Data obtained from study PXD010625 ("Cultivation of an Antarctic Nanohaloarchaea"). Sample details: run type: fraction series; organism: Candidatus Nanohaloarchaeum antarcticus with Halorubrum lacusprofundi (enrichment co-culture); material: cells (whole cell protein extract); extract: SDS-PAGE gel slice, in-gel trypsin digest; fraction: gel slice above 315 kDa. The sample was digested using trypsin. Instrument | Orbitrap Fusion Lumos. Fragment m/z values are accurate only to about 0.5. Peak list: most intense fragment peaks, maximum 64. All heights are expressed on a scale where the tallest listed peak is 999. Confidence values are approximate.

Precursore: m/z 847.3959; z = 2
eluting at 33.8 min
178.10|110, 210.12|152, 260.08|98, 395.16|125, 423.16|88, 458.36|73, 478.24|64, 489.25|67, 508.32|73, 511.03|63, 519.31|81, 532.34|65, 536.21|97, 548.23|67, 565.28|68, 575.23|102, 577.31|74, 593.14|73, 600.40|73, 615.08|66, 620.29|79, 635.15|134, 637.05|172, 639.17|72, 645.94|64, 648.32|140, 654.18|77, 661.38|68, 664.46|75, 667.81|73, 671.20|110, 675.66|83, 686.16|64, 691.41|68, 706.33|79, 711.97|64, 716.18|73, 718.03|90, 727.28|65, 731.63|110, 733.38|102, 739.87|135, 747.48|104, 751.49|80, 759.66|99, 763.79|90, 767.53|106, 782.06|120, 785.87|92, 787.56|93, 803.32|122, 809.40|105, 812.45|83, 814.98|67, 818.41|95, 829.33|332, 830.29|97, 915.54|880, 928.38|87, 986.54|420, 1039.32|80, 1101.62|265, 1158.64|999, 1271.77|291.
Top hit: GSDYLGDAPAVEALC(cam)R
Match confidence: 99%
Runners-up: none
Modified residues: carbamidomethylation on C15; Mass error: -0.3 ppm; Matched intensity: 49%; Bond coverage: 10 of 15
Fragment matches:
mz,ion
260.08,b3
395.16,a4
423.16,b4
458.36,y8^2+
508.32,a5
519.31,y4
536.21,b5
565.28,a6
575.23,b6-H2O
648.32,y5
718.03,y13^2+
747.48,y6
818.41,y7
915.54,y8
986.54,y9
1101.62,y10
1158.64,y11
1271.77,y12